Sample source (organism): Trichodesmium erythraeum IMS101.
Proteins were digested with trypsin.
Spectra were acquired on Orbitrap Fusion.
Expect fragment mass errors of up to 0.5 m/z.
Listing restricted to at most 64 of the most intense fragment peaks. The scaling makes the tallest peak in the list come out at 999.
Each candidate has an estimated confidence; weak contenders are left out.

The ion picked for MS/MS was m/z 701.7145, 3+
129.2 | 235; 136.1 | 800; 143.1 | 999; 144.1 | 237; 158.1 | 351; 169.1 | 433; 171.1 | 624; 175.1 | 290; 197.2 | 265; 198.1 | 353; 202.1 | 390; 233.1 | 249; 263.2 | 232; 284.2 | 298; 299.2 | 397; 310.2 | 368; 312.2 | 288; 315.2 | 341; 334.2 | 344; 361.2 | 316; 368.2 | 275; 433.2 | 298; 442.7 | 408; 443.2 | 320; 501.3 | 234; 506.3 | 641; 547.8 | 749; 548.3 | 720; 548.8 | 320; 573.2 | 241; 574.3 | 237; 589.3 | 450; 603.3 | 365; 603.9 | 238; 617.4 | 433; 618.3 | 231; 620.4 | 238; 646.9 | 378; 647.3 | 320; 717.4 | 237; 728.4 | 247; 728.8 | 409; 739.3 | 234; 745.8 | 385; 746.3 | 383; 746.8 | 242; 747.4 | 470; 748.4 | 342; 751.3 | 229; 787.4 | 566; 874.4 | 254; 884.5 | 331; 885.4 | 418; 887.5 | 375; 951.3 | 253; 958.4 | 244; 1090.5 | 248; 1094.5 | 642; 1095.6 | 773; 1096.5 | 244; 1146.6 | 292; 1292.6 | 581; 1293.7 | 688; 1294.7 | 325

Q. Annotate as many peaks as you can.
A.
310.2 y2
506.3 y4
747.4 y6
884.5 y7
442.7 y7++
1094.5 y9
547.8 y9++
1292.6 y11
646.9 y11++
728.8 y12++
171.1 b2
315.2 b4
129.2 y1-H2O
368.2 b5-H2O
143.1 a2
136.1 imm. Y

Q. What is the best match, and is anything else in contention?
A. GIGSAVYYPTPLHLQPVYK
Estimated confidence: very strong

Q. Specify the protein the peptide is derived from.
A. DegT/DnrJ/EryC1/StrS aminotransferase (Tery_2511, Q111V7), residues 320 to 338.